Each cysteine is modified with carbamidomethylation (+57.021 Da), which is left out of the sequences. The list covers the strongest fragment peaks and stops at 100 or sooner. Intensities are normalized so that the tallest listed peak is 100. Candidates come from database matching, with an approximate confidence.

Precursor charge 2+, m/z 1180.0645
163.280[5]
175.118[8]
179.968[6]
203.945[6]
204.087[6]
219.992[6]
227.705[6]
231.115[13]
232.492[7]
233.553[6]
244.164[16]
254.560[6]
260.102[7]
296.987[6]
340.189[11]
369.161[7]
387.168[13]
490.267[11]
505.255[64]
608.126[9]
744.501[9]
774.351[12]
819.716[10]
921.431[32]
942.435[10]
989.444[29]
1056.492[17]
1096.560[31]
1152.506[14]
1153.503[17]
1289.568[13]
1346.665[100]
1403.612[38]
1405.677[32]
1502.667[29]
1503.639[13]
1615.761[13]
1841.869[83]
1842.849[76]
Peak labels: {"175.118": "y(1)", "505.255": "y(4)", "774.351": "y(7)", "989.444": "y(9)", "1152.506": "y(10)", "1289.568": "y(11)", "1403.612": "y(12)", "1502.667": "y(13)", "1615.761": "y(14)", "1841.869": "y(16)", "921.431": "y(16)²⁺", "231.115": "b(2)", "1056.492": "y(19)-NH3²⁺", "387.168": "b(4)-H2O", "1153.503": "y(10)+i"}
Interpretation: VMSSLPELVNHYSQGPDGLCR
Probability: 99%
PTMs: only the fixed ones; Error: +2.0 ppm; Share of listed intensity explained: 49%; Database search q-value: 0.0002; Source protein: Tyrosine-protein kinase (MEDL_6393, A0A8S3Q462); Residues: 207-227; Precursor neutral mass: 2358.114 Da; Order taken from the database: V1-M2, S3-L5, P6-E7, S13-Q14, G15-D17, G18-C20

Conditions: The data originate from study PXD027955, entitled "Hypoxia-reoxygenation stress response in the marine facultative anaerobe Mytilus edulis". The sample comes from Mytilus edulis. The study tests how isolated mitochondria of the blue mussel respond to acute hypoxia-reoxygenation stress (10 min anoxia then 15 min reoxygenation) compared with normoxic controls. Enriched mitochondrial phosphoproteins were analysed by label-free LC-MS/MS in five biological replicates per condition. Conditions of this sample: material: digestive gland mitochondria; extract: phosphoprotein enrichment; treatment: hypoxia-reoxygenation (10 min anoxia, 15 min reoxygenation). Digestion of the proteins employed trypsin. Mass spectrometer: Q Exactive.